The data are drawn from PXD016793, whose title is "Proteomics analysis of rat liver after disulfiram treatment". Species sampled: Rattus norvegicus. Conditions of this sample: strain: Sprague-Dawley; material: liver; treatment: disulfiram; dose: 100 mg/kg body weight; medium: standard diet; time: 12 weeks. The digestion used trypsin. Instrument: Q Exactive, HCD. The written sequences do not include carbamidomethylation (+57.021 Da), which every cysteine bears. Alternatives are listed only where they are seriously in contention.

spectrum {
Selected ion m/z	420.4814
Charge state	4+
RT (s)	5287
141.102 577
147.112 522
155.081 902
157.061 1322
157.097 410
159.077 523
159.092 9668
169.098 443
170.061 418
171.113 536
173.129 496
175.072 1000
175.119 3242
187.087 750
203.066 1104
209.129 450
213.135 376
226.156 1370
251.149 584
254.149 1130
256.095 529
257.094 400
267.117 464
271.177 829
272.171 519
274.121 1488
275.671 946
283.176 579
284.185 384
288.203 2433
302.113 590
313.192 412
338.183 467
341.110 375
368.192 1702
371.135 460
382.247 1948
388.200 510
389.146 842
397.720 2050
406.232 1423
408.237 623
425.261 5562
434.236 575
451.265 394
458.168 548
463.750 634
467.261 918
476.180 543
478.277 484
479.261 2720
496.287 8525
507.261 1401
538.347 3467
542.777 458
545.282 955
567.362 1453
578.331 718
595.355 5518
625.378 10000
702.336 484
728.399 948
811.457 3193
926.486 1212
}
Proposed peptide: KPGVNVASDWSIHLR (0.99)
Explained intensity: 86%; Backbone bonds with an ion: 13 of 14; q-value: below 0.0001; Order not shown by the fragments: K1-P2
Ions assigned:
625.38: y5
159.09: imm W
496.29: b5
425.26: y3
595.36: b6
538.35: y4
175.12: y1
811.46: y6
479.26: b5-NH3
288.20: y2
397.72: y6-NH3^2+
382.25: b4
368.19: internal PGVN
567.36: a6
406.23: y6^2+
507.26: y8^2+
226.16: b2
926.49: y7
254.15: internal PGV
203.07: internal SD
175.07: internal SD-CO
467.26: internal PGVNV
155.08: internal PG
389.15: internal SDW
271.18: y2-NH3
578.33: b6-NH3
463.75: y7^2+
408.24: y3-NH3
302.11: internal DW
251.15: internal IH
283.18: b3
476.18: internal SDWS
171.11: internal VA
159.08: internal AS
478.28: b5-H2O
338.18: internal SIH
371.14: internal SDW-H2O
542.78: y9^2+
209.13: y5^3+
313.19: y5^2+
157.10: internal GV
451.27: internal SIHL
213.14: y3^2+